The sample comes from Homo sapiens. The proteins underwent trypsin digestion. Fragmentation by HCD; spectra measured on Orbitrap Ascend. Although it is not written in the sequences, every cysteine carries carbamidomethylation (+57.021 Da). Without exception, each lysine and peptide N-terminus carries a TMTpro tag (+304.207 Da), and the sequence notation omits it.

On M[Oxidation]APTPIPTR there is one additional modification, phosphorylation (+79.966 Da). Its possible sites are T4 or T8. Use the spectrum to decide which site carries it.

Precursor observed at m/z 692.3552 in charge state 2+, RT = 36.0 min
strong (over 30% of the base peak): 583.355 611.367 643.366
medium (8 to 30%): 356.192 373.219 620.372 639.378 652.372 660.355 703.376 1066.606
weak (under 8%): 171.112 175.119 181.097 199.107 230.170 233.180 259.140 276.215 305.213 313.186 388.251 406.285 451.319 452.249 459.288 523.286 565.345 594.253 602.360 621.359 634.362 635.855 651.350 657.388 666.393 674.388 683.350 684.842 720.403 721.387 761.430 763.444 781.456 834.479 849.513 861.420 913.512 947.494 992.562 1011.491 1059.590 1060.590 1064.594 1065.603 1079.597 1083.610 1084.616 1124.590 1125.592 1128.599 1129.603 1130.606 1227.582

Localized to T4: M[Oxidation]APT[Phospho]PIPTR. Localization to T4 is in line with y3 at 373.219, y5 at 583.355 and b6 at 1011.491; localization to T8 is not.

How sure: firm
Fragment matches:
643.37,parent-H3PO4²⁺
583.36,y5
703.38,b4-H3PO4
660.36,parent-CH4SO²⁺
373.22,y3
356.19,y3-NH3
523.29,b2
175.12,y1
763.44,y7-H3PO4
459.29,b2-CH4SO
452.25,b1
305.21,tag ion
913.51,b6-H3PO4
834.48,y8-H3PO4
1011.49,b6
683.35,parent-H2O²⁺
171.11,int. PT-CO
666.39,y6-H3PO4
861.42,y7
565.35,y5-H2O
947.49,b6-CH4SO
259.14,y2-NH3
181.10,int. PT-H2O
199.11,int. PT